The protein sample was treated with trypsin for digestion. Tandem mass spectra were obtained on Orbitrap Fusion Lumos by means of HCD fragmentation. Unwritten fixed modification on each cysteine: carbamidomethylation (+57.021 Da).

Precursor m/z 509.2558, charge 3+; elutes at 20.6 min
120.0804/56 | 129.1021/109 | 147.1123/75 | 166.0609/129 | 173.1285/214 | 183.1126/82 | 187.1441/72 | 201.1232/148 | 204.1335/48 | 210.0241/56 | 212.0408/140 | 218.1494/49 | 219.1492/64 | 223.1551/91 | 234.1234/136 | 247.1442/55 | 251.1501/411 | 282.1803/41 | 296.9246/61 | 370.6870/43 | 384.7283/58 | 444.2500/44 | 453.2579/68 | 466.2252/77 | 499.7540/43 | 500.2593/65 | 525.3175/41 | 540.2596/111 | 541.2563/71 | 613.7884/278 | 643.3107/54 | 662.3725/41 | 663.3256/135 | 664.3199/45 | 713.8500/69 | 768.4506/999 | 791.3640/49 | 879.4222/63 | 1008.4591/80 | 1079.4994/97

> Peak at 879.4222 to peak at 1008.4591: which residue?
Taking the difference yields 129.0369, in agreement with glutamate (E), residue mass 129.0426.

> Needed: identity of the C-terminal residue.
K = lysine.

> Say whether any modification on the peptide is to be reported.
Nope.

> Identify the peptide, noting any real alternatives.
VTVFAEGCHGHLAK, probability 99%

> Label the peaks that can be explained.
147.1123 y1
218.1494 y2
525.3175 y5
662.3725 y6
879.4222 y8
1008.4591 y9
1079.4994 y10
540.2596 y10++
613.7884 y11++
663.3256 y12++
713.8500 y13++
201.1232 b2
129.1021 y1-H2O
183.1126 b2-H2O
282.1803 b3-H2O
173.1285 a2
120.0804 Imm-F